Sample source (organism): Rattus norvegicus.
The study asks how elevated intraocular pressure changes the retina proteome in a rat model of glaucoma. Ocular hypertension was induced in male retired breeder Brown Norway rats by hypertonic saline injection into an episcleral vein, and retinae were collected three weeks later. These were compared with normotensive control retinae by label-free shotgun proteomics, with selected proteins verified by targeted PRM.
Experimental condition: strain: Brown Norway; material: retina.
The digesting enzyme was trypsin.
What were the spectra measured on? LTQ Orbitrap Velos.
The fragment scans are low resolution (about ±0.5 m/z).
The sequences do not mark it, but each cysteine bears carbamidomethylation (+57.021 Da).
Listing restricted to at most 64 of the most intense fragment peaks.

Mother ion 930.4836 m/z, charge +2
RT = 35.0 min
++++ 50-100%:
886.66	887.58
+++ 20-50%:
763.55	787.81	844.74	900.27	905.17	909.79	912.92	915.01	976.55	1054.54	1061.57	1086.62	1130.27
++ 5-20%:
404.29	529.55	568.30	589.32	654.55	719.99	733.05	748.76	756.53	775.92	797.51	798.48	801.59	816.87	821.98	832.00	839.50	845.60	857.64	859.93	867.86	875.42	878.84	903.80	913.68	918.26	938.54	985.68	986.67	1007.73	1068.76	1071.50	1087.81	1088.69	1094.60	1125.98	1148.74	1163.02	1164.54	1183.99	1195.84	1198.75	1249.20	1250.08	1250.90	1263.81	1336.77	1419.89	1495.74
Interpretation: TAYSTSYTVPMELLKR
Probability: 0.99
Modifications: none
Elemental formula: C83H134N20O26S
Monoisotopic mass: 1858.9499 Da
Error: +1.5 ppm
Cleavages seen: 7 of 15
Neutral mass: 1858.953 Da
Order not fixed by the main ion series: T1-A2, Y3-T5, S6-Y7, M11-E12, L13-R16
Peak identities:
529.55 y4+
886.66 y7+
985.68 y8+
1086.62 y9+
1336.77 y11+
844.74 y14++
875.42 b8+
1071.50 b10+
1068.76 y9-H2O+
1419.89 y12-H2O+
756.53 b7-H2O+
1087.81 y9+ 13C